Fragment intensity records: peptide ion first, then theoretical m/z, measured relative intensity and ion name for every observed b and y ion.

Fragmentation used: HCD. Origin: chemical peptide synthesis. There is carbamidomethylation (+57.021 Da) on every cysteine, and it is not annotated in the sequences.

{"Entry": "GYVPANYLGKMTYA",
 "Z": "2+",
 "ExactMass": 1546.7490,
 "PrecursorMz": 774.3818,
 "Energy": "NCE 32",
 "ms2": [[221.092, 100.0, "b2"], [253.118, 37.1, "y2"], [320.160, 18.2, "b3"], [354.166, 2.8, "y3"], [417.213, 2.9, "b4"], [485.206, 2.1, "y4"], [532.282, 5.5, "b10^2"], [613.301, 9.9, "y5"], [614.805, 26.1, "y11^2"], [664.339, 2.0, "y12^2"], [670.323, 38.4, "y6"], [783.407, 23.5, "y7"], [946.470, 9.5, "y8"], [1060.513, 12.8, "y9"], [1131.550, 13.0, "y10"], [1194.598, 2.1, "b11"], [1228.603, 35.2, "y11"]]}

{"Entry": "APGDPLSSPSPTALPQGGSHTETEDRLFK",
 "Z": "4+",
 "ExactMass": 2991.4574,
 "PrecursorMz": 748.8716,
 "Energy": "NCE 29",
 "ms2": [[147.113, 0.6, "y1"], [169.097, 1.5, "b2"], [226.119, 3.8, "b3"], [282.187, 0.4, "y4^2"], [294.181, 0.7, "y2"], [341.146, 6.3, "b4"], [407.265, 0.5, "y3"], [438.198, 0.4, "b5"], [551.282, 3.6, "b6"], [563.366, 2.0, "y4"], [567.945, 35.5, "y15^3"], [569.791, 0.4, "y9^2"], [605.639, 2.6, "y16^3"], [629.318, 0.5, "y17^3"], [638.314, 4.2, "b7"], [638.320, 4.2, "y10^2"], [678.393, 1.2, "y5"], [681.836, 0.2, "y11^2"], [695.352, 7.9, "y19^3"], [710.347, 0.7, "y12^2"], [724.362, 0.3, "y20^3"], [725.346, 6.4, "b8"], [738.857, 9.3, "y13^2"], [756.713, 0.6, "y21^3"], [785.724, 0.4, "y22^3"], [802.887, 3.8, "y14^2"], [807.436, 0.5, "y6"], [822.399, 0.7, "b9"], [851.413, 100.0, "y15^2"], [852.429, 35.7, "y24^3"], [884.780, 0.8, "y25^3"], [907.955, 6.5, "y16^2"], [909.431, 14.3, "b10"], [943.474, 5.1, "y17^2"], [993.998, 3.1, "y18^2"], [1037.526, 1.1, "y8"], [1042.524, 4.3, "y19^2"], [1086.040, 0.7, "y20^2"], [1107.532, 1.7, "b12"], [1134.566, 0.6, "y21^2"], [1138.574, 1.3, "y9"], [1178.569, 8.6, "b13"], [1275.633, 0.9, "y10"], [1291.653, 3.7, "b14"], [1476.708, 0.9, "y13"], [1701.819, 0.4, "y15"]]}

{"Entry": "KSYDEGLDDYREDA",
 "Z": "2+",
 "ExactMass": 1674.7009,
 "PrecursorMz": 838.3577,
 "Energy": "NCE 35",
 "ms2": [[205.082, 1.5, "y2"], [216.134, 11.9, "b2"], [334.124, 0.9, "y3"], [379.198, 7.9, "b3"], [490.226, 6.1, "y4"], [494.225, 12.5, "b4"], [623.267, 3.2, "b5"], [653.289, 100.0, "y5"], [671.799, 1.0, "b11^2"], [680.289, 1.9, "b6"], [768.316, 31.2, "y6"], [793.373, 2.3, "b7"], [793.834, 3.7, "b13^2"], [883.343, 16.5, "y7"], [908.400, 4.2, "b8"], [996.427, 7.9, "y8"], [1023.427, 7.4, "b9"], [1053.448, 35.0, "y9"], [1182.491, 24.7, "y10"], [1186.490, 0.8, "b10"], [1297.518, 16.9, "y11"], [1460.581, 8.6, "y12"], [1547.613, 10.0, "y13"]]}